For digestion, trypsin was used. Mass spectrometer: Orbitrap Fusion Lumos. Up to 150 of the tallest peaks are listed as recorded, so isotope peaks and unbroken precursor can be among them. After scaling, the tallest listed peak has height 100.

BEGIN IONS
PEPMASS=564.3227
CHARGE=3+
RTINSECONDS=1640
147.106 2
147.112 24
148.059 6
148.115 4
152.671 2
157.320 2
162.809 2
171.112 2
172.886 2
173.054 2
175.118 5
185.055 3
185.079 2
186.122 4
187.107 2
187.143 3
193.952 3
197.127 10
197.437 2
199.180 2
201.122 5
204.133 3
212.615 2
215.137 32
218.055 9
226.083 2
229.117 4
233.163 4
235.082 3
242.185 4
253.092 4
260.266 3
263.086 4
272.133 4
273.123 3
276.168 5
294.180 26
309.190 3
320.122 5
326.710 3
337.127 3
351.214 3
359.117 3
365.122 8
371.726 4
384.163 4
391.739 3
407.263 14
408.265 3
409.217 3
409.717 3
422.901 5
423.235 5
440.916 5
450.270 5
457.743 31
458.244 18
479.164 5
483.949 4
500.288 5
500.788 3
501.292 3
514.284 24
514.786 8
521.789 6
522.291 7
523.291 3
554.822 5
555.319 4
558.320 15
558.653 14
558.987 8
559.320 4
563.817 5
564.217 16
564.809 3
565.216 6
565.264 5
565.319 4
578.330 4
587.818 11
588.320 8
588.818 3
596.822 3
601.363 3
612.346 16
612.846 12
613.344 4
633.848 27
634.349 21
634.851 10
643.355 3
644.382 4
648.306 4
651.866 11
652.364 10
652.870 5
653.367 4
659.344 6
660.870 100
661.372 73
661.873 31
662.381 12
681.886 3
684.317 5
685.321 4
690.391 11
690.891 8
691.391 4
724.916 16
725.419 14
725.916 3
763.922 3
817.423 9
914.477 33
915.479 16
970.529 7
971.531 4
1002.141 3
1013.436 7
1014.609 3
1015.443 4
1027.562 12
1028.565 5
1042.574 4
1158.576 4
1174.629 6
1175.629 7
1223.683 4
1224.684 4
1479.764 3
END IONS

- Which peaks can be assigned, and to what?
  y1 147.112; y1 isotope 148.115; int(DL-CO) 201.122; y3 2+ 204.133; a2 215.137; int(DL) 229.117; int(IK) 242.185; int(HD) 253.092; y2-H2O 276.168; y2 294.180; int(PPR) 351.214; y3 407.263; y3 isotope 408.265; y11 3+ 440.916; b4-H2O 450.270; y4 522.291; y4 isotope 523.291; p-H2O 3+ 558.320; p-H2O 3+ isotope 558.653; p-H2O 3+ 2nd isotope 558.987; p-H2O 3+ 3rd isotope 559.320; y10 2+ 612.346; y10 2+ isotope 612.846; y10 2+ 2nd isotope 613.344; b11-H2O 2+ 633.848; b11-H2O 2+ isotope 634.349; b11-H2O 2+ 2nd isotope 634.851; y11-H2O 2+ 651.866; y11-H2O 2+ isotope 652.364; y11-H2O 2+ 2nd isotope 652.870; y11-H2O 2+ 3rd isotope 653.367; y5 659.344; y11 2+ 660.870; y11 2+ isotope 661.372; y11 2+ 2nd isotope 661.873; y11 2+ 3rd isotope 662.381; b12-H2O 2+ 690.391; b12-H2O 2+ isotope 690.891; b12-H2O 2+ 2nd isotope 691.391; y12 2+ 724.916; y12 2+ isotope 725.419; y12 2+ 2nd isotope 725.916; b13-H2O 2+ 763.922; y8 970.529; y8 isotope 971.531; b9-H2O 1014.609; y10 1223.683; y10 isotope 1224.684

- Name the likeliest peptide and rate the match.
  EIKPPRPLTHDLFK [0.99]